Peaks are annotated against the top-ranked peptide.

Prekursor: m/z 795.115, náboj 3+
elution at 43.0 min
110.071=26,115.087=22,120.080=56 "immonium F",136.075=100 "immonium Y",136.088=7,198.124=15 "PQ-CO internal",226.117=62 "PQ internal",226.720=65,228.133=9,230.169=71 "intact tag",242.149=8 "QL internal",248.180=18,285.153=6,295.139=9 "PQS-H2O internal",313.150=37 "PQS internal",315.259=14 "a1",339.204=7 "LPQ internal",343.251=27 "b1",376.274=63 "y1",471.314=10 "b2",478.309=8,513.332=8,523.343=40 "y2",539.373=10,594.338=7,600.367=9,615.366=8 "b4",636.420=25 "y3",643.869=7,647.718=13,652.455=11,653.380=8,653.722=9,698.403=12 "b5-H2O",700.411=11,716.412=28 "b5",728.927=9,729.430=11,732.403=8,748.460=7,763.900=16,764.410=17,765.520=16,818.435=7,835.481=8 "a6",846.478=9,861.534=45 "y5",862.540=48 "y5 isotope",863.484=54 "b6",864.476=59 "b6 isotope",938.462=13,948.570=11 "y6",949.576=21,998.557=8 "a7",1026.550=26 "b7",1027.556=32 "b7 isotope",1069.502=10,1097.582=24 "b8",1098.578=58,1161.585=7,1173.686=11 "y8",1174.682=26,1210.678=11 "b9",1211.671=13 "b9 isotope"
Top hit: (+229.16)-IQSGTFYALPQSPQLFK(+229.16)
Posterior probability: 0.99
Other possibilities: nothing close
Elemental formula: C107[13C]8H177N23[15N]2O29
Backbone bonds with an ion: 13 of 16
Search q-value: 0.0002
Precursor neutral mass: 2382.323 Da

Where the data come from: Sample: Arabidopsis thaliana. The sample: material: whole seedlings. The digest was prepared with trypsin. Mass spectrometer: Q Exactive. Fragmentation method: HCD.